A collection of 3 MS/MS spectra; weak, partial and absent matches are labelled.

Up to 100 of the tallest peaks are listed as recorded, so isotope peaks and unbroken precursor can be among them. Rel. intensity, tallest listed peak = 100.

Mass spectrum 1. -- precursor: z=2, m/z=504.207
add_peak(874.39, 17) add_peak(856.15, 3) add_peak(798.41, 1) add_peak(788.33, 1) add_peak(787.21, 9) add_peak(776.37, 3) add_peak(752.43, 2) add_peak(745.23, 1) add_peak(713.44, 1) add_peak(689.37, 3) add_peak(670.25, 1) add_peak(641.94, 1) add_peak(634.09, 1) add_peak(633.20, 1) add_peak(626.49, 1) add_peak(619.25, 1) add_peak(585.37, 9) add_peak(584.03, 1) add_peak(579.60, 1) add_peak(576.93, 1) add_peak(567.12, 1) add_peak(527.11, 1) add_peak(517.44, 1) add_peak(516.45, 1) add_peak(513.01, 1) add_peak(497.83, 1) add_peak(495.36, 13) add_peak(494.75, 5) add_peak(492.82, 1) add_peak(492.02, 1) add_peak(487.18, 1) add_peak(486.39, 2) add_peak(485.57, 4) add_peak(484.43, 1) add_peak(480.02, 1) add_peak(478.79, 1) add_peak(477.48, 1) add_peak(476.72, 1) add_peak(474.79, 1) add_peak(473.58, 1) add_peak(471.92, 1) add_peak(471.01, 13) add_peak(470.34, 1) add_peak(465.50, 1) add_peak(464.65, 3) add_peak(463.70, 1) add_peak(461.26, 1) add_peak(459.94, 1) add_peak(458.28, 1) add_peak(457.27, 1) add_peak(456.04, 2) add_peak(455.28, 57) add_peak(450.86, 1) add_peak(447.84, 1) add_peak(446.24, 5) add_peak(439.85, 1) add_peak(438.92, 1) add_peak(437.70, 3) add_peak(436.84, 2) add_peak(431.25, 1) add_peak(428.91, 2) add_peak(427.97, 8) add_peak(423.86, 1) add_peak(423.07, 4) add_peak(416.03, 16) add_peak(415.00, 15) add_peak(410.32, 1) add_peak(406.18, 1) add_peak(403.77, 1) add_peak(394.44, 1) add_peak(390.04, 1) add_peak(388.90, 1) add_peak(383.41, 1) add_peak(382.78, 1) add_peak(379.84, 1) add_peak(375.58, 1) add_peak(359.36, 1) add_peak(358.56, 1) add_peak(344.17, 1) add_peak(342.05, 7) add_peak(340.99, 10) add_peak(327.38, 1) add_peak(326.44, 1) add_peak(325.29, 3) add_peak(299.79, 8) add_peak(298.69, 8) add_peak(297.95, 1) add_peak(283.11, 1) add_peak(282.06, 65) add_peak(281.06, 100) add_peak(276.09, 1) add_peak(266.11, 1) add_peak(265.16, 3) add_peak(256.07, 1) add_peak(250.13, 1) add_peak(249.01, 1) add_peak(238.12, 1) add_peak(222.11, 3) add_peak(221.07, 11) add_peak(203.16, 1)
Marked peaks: {"221.07": "y2", "585.37": "y6", "423.07": "b4", "787.21": "b8", "874.39": "b9", "325.29": "b4-H3PO4", "689.37": "b8-H3PO4", "776.37": "b9-H3PO4", "455.28": "precursor-H3PO4++", "495.36": "precursor-H2O++", "788.33": "b8 13C"}
Likeliest peptide: SPAS[+79.9663]PGPLSD
Match confidence: favoured
Other candidates: S[+79.9663]PASPGPLSD (outside chance)
Localization is not certain.

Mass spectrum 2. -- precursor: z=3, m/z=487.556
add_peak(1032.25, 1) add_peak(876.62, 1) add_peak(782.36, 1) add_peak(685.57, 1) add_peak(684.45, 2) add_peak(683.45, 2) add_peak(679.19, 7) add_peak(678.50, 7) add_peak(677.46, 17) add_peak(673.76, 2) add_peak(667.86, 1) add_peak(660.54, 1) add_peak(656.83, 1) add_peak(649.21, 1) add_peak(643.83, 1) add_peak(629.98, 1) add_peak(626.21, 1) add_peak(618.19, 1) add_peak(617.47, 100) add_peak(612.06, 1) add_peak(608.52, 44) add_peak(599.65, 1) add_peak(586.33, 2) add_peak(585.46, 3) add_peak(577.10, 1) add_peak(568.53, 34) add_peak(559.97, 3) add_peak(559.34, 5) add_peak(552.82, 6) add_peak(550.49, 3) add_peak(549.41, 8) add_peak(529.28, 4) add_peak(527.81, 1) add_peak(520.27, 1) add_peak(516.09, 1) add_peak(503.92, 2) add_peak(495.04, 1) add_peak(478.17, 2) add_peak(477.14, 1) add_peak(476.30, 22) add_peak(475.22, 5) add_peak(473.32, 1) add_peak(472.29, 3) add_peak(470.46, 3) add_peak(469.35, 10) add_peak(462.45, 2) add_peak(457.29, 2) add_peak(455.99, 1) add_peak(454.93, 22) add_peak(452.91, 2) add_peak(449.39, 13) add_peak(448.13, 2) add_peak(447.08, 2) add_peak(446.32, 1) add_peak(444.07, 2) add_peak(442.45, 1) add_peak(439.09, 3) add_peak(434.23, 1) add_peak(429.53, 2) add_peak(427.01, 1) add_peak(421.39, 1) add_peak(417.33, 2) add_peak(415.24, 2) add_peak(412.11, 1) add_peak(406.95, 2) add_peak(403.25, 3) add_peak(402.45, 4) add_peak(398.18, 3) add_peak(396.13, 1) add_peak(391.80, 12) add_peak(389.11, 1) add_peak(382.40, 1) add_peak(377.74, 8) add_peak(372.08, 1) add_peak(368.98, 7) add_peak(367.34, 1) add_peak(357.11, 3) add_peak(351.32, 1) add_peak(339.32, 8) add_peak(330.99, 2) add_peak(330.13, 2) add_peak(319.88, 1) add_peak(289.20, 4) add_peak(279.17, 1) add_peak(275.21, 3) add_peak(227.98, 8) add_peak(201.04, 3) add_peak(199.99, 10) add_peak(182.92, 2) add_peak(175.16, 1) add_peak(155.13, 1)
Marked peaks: {"552.82": "y9++", "617.47": "y10++", "673.76": "y11++", "357.11": "b3", "472.29": "b4", "585.46": "b5", "568.53": "y10-H3PO4++", "608.52": "y10-H2O++", "339.32": "b3-H2O", "199.99": "a2", "454.93": "precursor-H3PO4+++", "473.32": "b4 13C"}
Likeliest peptide: NIEDIFSSGS[+79.9663]RR
Match confidence: outside chance
Other candidates: NIEDIFS[+79.9663]SGSRR (outside chance); NIEDIFSS[+79.9663]GSRR (outside chance)
Localization is not certain.

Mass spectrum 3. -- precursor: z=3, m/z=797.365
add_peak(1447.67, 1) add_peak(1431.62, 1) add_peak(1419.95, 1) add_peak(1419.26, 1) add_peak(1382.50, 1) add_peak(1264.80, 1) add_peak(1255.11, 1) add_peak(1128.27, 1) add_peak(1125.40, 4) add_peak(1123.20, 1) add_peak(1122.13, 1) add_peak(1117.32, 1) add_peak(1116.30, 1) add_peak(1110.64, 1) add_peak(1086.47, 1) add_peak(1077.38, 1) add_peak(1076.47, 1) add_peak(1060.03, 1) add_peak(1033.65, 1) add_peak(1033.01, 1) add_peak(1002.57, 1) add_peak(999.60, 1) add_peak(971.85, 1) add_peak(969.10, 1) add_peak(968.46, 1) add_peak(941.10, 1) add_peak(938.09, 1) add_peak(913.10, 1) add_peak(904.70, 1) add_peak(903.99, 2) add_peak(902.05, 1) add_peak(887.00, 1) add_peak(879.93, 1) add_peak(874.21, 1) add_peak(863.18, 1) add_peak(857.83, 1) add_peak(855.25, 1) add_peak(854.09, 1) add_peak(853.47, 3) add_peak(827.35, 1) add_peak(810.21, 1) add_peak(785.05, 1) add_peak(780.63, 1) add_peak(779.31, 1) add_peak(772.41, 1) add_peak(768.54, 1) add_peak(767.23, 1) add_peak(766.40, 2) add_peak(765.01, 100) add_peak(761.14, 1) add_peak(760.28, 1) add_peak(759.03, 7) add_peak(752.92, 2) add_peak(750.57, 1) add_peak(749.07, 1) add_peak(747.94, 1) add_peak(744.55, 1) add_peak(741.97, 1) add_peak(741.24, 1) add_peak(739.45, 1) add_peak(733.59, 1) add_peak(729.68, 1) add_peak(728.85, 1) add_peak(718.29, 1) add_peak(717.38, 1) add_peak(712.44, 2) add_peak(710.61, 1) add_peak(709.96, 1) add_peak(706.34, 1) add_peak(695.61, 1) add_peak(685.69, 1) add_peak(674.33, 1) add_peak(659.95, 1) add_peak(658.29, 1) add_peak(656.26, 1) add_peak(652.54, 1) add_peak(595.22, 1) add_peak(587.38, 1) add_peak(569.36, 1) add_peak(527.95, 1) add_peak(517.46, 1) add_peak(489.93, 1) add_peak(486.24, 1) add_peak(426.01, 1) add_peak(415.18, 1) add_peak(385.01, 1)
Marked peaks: {"853.47": "y15++", "765.01": "precursor-H3PO4+++"}
Likeliest peptide: AS[+79.9663]SEETSSIDTNELITDLKEK
Match confidence: uncertain
Other candidates: ASS[+79.9663]EETSSIDTNELITDLKEK (uncertain)
Localization is not certain.

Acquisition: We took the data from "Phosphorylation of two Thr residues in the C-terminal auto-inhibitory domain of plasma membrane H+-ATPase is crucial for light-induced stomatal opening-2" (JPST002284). The sample was sourced from Arabidopsis thaliana. Phosphoproteome analysis of Arabidopsis guard cell protoplasts from wild type and phot1-5 phot2-1 mutant, kept under red light with or without a blue light pulse. The aim is to find which H+-ATPase sites are phosphorylated in response to blue light in a phototropin-dependent way. Guard cell protoplasts, TCA precipitation, urea lysis, reduction/alkylation, Lys-C/trypsin digestion, HAMMOC titania phosphopeptide enrichment, nanoLC C18 (80 min gradient), LTQ-Orbitrap DDA. Experimental condition: material: guard cell protoplasts; extract: phosphopeptide enrichment (HAMMOC titania). Protease used: trypsin. Instrument = LTQ Orbitrap. Expect fragment mass errors of up to 0.5 m/z.